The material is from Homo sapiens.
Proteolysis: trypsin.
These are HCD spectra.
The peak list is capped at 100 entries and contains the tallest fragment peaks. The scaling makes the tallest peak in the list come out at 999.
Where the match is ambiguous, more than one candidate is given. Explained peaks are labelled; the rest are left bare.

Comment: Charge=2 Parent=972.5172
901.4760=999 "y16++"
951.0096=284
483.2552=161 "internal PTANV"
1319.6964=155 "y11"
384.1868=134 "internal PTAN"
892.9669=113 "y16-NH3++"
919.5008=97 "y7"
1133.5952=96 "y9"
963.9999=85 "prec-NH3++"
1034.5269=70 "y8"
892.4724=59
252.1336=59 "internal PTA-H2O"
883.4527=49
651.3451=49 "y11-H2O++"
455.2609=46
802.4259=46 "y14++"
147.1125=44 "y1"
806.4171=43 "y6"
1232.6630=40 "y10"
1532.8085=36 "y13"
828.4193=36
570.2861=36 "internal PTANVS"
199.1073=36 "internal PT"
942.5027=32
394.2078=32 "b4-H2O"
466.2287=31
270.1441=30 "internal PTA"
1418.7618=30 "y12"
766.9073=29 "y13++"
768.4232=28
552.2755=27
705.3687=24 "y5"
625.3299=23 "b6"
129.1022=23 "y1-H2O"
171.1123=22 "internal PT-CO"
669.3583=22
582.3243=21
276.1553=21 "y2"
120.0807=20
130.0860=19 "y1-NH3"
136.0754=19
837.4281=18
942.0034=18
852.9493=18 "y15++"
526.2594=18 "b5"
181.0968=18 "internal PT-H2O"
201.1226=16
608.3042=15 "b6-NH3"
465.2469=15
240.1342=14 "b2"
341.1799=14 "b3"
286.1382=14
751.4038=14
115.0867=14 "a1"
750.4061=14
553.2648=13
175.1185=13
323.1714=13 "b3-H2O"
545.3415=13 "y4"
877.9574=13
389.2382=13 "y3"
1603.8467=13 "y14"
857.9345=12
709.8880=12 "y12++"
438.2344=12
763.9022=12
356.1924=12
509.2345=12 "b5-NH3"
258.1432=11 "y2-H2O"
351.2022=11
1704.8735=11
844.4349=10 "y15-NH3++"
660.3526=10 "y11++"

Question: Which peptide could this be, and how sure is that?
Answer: [+43.0058]-VPTANVSVVDLTC[+57.0215]RLEK (0.99)